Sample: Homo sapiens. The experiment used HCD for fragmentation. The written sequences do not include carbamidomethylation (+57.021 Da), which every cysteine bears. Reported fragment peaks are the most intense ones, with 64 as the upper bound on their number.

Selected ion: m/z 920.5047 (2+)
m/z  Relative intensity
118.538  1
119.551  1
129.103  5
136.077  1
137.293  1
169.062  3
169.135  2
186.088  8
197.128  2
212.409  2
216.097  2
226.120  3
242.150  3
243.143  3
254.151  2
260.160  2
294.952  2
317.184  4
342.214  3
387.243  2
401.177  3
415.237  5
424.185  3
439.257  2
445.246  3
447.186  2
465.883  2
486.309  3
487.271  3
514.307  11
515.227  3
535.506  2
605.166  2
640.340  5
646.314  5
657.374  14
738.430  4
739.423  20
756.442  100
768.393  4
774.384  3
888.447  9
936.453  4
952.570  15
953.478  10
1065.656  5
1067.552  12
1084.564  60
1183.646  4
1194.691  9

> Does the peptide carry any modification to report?
No.

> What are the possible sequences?
KNPFGLVPVLENSQGQL
Estimated confidence: near certain, 99%

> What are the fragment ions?
b7 (756.442); y10 (1084.564); b7-17 (739.423); b9 (952.570); b6 (657.374); y10-17 (1067.552); internal PFGLV (514.307); y8 (888.447); b11 (1194.691); internal QG (186.088); internal PFGL (415.237); b6-17 (640.340); y6 (646.314); b10 (1065.656); y11 (1183.646); y3 (317.184); b7-18 (738.430); b2-17 (226.120); y2-18 (242.150); y4 (445.246); internal SQGQ (401.177); b2 (243.143); b4 (487.271); internal PVLE (439.257); y2 (260.160); internal VP (197.128); internal VP-28 (169.135); internal SQ (216.097)

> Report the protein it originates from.
Glutathione S-transferase omega-1 (GSTO1, P78417), residues 66 to 82.